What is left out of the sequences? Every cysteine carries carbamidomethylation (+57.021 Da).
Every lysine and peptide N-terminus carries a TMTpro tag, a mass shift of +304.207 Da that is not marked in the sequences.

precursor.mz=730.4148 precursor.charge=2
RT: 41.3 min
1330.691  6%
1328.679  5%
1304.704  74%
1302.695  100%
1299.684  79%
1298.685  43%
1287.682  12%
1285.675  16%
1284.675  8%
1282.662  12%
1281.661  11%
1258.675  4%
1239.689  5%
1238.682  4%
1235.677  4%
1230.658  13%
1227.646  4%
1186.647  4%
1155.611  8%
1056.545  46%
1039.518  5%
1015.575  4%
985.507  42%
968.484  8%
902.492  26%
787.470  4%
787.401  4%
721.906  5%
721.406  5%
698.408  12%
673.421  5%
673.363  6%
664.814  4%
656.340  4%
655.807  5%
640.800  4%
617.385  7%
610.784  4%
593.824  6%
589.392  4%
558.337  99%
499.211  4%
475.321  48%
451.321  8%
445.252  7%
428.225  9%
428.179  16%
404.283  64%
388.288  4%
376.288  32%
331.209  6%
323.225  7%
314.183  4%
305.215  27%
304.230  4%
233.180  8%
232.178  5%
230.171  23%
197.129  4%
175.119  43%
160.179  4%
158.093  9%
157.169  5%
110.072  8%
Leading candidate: VAPTNDLNGVR, probability 99%
Modified residues: only the fixed ones
Mass error: +2.4 ppm
Bond coverage: 9 of 10
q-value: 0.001
Source protein: Clustered mitochondria protein homolog (CLUH, O75153)
Protein positions: 447-457
Precursor neutral mass: 1458.815 Da
Termini: one end was not made by the enzyme
What each peak is:
1330.691  6% ?
1328.679  5% ?
1304.704  74% ?
1302.695  100% ?
1299.684  79% ?
1298.685  43% ?
1287.682  12% ?
1285.675  16% ?
1284.675  8% ?
1282.662  12% ?
1281.661  11% ?
1258.675  4% ?
1239.689  5% ?
1238.682  4% ?
1235.677  4% ?
1230.658  13% ?
1227.646  4% ?
1186.647  4% b9
1155.611  8% ?
1056.545  46% y10
1039.518  5% y10-NH3
1015.575  4% b7
985.507  42% y9
968.484  8% y9-NH3
902.492  26% b6
787.470  4% b5
787.401  4% y7
721.906  5% prec-NH3 2+
721.406  5% prec-H2O 2+
698.408  12% ?
673.421  5% b4
673.363  6% y6
664.814  4% ?
656.340  4% y6-NH3
655.807  5% ?
640.800  4% ?
617.385  7% ?
610.784  4% ?
593.824  6% ?
589.392  4% ?
558.337  99% y5
499.211  4% ?
475.321  48% b2
451.321  8% ?
445.252  7% y4
428.225  9% y4-NH3
428.179  16% int PTND
404.283  64% b1
388.288  4% ?
376.288  32% a1
331.209  6% y3
323.225  7% ?
314.183  4% y3-NH3
305.215  27% whole tag
304.230  4% ?
233.180  8% ?
232.178  5% ?
230.171  23% ?
197.129  4% ?
175.119  43% y1
160.179  4% ?
158.093  9% y1-NH3
157.169  5% ?
110.072  8% ?

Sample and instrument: Sample details: organism: Homo sapiens; influenza A virus; strain: A549; material: cells; fraction: F13. Cleaved with trypsin. Peptides were fragmented with HCD.